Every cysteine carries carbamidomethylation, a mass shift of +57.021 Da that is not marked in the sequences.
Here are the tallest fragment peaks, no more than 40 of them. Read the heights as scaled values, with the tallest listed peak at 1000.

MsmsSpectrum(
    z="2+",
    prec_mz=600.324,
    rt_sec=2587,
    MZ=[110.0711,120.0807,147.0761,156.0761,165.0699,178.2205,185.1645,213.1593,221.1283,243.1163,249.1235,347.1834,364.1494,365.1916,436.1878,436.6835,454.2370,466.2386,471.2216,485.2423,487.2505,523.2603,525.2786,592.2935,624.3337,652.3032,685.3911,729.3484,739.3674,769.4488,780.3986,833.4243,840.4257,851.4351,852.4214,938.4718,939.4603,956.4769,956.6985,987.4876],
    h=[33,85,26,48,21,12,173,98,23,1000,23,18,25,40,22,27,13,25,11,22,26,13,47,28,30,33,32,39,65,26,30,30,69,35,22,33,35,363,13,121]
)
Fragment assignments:
mz,ion
156.0761,y1 +H
454.2370,y4 +NAI
525.2786,y5 +A
739.3674,y7 +DV
840.4257,y8 +T
987.4876,y9 +F
213.1593,b2 +LV
485.2423,y9-H2O++
185.1645,a2
364.1494,int FTD
110.0711,imm(H)
120.0807,imm(F)
Interpretation: LVFTDVANAIH - high
Elemental formula: C55H86N14O16; Calculated mass: 1198.6346 Da; Explained intensity: 28%; Cleavage: one end was not made by the enzyme; Order taken from the database: L1-V2, D5-V6, N8-I10

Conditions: The sample: run type: standard; material: synthetic tryptic peptide pool. Instrument = Orbitrap Fusion ETD; fragmentation = HCD. Sample: chemically synthesised peptides.